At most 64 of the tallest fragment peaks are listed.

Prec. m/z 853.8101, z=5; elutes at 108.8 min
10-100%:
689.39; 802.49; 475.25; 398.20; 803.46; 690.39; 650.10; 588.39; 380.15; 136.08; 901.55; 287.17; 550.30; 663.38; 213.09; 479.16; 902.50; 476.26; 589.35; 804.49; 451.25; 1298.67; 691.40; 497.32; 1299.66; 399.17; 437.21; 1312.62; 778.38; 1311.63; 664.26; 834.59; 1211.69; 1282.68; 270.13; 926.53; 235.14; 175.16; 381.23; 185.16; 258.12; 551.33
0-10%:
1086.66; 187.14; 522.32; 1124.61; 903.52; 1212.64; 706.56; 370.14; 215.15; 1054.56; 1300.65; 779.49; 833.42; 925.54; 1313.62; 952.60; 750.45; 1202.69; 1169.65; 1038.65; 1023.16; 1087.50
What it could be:
* LCYVALDFEQEMATAASSSSLEKSYELPDGQVITIGNER: 99%
Modified residues: none
Intensity explained: 74%
Cleavages seen: 19 of 38
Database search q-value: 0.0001
Annotation: imm(Y) (136.08), y1 (175.16), y2-NH3 (287.17), b3 (380.15), b3 isotope (381.23), a4 or y8++ (451.25), y4 (475.25), y4 isotope (476.26), b4 (479.16), a5 (522.32), b5 (550.30), b5 isotope (551.33), y5 (588.39), y5 isotope (589.35), y12++ (650.10), b6 (663.38), b6 isotope (664.26), y6 (689.39), y6 isotope (690.39), y13++ (706.56), b7 (778.38), b7 isotope (779.49), y7 (802.49), y7 isotope (803.46), y8 (901.55), y8 isotope (902.50), b8 (925.54), b9 (1054.56), y10 (1086.66), y10 isotope (1087.50), y20++ (1124.61), y22-H2O++ (1202.69), y22++ (1211.69), y12 (1298.67), y12 isotope (1299.66), b11 (1311.63), b11 isotope (1312.62)

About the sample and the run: Sample from Mus musculus. Sample conditions: strain: TX1072 female embryonic stem cell line or derived clone; material: embryonic stem cell nuclear extract; extract: anti-FLAG immunoprecipitation, on-bead digest. The protease here was trypsin. Instrument = Orbitrap Fusion; fragmentation = HCD. Fragment tolerance: 0.5 m/z.